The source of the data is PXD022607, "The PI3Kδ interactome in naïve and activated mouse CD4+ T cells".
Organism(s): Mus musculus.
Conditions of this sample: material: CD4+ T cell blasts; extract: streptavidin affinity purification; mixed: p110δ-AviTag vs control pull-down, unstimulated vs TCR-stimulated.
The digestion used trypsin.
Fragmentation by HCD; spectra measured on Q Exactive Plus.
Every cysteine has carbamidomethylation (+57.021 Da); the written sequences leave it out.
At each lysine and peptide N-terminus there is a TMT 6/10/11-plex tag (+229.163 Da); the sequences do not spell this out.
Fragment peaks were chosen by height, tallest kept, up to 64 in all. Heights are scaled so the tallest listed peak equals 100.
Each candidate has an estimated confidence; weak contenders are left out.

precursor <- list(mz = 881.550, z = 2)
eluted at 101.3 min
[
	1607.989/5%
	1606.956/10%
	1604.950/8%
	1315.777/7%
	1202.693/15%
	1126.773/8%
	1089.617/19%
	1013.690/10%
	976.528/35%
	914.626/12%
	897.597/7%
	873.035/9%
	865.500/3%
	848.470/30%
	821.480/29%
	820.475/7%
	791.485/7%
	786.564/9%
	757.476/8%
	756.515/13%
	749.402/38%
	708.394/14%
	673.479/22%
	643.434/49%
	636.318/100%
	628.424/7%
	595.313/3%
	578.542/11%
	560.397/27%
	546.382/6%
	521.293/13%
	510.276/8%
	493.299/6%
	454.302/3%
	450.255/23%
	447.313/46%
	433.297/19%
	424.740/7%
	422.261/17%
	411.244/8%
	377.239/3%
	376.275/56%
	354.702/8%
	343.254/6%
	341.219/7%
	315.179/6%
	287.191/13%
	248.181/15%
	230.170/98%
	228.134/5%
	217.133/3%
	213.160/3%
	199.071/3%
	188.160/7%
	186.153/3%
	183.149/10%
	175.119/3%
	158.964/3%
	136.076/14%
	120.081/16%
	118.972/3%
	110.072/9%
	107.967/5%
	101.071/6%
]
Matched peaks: 101.071 immonium Q; 136.076 immonium Y; 213.160 internal IV; 228.134 internal VQ; 230.170 intact tag; 287.191 b1; 341.219 internal IVQ; 376.275 y1; 422.261 a2; 447.313 y2; 450.255 b2; 454.302 internal IVQL; 493.299 a3; 521.293 b3; 560.397 y3; 636.318 b4; 673.479 y4; 749.402 b5; 786.564 y5; 820.475 a6; 848.470 b6; 873.035 precursor-NH3^2+; 897.597 y6-NH3; 914.626 y6; 976.528 b7; 1013.690 y7; 1089.617 b8; 1126.773 y8; 1202.693 b9; 1315.777 b10
Plausible peptides:
* GYADIVQLLLAK	highly likely, 90%
Calculated mass: 1761.0806 Da
Protein: Osteoclast-stimulating factor 1 (Ostf1, Q62422)
Organism: Mus musculus
Residues whose order the peaks leave open: none